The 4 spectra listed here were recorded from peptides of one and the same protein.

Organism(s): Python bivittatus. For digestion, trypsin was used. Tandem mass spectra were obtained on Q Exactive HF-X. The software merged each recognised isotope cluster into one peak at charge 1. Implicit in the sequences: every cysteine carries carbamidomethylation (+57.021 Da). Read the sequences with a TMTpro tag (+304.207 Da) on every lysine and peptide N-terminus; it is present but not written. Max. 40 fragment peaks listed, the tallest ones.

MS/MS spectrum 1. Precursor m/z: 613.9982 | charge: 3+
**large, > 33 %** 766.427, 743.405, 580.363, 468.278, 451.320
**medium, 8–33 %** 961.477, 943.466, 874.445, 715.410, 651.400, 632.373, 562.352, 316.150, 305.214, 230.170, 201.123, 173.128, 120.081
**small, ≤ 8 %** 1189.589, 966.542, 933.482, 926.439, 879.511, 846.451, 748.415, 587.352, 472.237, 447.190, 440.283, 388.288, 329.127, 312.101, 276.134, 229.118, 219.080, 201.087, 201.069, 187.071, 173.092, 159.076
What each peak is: b3 (743.41), y1 (451.32), b1 (468.28), y2 (580.36), y4 (766.43), y3 (651.40), Imm-F (120.08), b5-H2O (943.47), b4 (874.45), b5 (961.48), SL-CO internal (173.13), y2-H2O (562.35), SL internal (201.12), SLD internal (316.15), a3 (715.41), tag ion (305.21), a1 (440.28), DA-CO internal (159.08), LD internal (229.12), MS-H2O internal (201.07), a2 (587.35), y5 (879.51), FQ internal (276.13), DA internal (187.07), MS internal (219.08), y6 (966.54), y4-H2O (748.42), a4 (846.45), MSLD internal (447.19), AE internal (201.09), AE-CO internal (173.09), a5 (933.48), b7 (1189.59)
Possible sequences:
- YFQMSLDAEK: 99%

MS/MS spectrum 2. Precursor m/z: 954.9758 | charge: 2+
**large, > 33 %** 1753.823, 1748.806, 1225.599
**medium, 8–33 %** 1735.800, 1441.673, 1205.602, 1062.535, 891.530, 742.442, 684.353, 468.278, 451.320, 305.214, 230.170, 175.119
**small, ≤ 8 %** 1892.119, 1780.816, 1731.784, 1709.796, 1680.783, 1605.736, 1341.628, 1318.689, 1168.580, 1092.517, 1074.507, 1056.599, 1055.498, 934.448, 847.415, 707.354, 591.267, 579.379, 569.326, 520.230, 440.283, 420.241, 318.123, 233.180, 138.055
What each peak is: y11 (1225.60), b3 (684.35), y13 (1441.67), b1 (468.28), tag ion (305.21), b8 (1205.60), y10 (1062.54), y1 (175.12), b7 (1092.52), a1 (440.28), y5 (591.27), b7-H2O (1074.51), b4 (847.42), y2-NH3 (318.12), y4 (520.23), b9 (1318.69), b2 (569.33), b5 (934.45)
Possible sequences:
- YTDYSTGLIAGQCR: 99%

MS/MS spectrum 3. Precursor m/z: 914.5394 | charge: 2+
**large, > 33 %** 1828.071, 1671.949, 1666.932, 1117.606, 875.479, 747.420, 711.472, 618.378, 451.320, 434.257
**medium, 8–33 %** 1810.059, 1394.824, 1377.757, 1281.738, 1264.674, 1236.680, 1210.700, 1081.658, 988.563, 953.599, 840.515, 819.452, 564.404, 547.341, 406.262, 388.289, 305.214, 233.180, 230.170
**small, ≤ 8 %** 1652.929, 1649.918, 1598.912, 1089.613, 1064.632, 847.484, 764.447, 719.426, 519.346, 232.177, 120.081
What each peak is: prec (1828.07), y1 (451.32), b7 (1117.61), b1 (434.26), b5 (875.48), b4 (747.42), y3 (711.47), b3 (618.38), b8 (1264.67), b2 (547.34), b6 (988.56), y2 (564.40), y4 (840.52), tag ion (305.21), b9 (1377.76), y5 (953.60), y6 (1081.66), a1 (406.26), y8 (1281.74), y7 (1210.70), y9 (1394.82), a8 (1236.68), a5 (847.48), Imm-F (120.08), a2 (519.35), a4 (719.43), y6-NH3 (1064.63), a7 (1089.61)
Possible sequences:
- ELAEQLEFIK: 99%

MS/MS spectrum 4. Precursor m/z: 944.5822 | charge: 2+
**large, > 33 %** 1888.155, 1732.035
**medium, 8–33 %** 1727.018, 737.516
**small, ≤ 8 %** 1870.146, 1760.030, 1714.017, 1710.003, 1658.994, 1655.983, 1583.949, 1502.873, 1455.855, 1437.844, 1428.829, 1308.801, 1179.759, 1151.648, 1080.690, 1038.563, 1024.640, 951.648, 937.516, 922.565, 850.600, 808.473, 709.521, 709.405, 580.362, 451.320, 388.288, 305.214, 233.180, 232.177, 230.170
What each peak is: prec (1888.16), b1 (737.52), b4 (1080.69), y1 (451.32), b6 (1308.80), b7 (1437.84), b2 (850.60), b5 (1179.76), y6 (1038.56), y7 (1151.65), y2 (580.36), tag ion (305.21), y3 (709.41), y4 (808.47), b3 (951.65), y5 (937.52), a1 (709.52)
Possible sequences:
- KITEVEEK: 99%

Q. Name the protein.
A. Laminin subunit beta-1 isoform X1 (LAMB1, A0A9F2N2G9).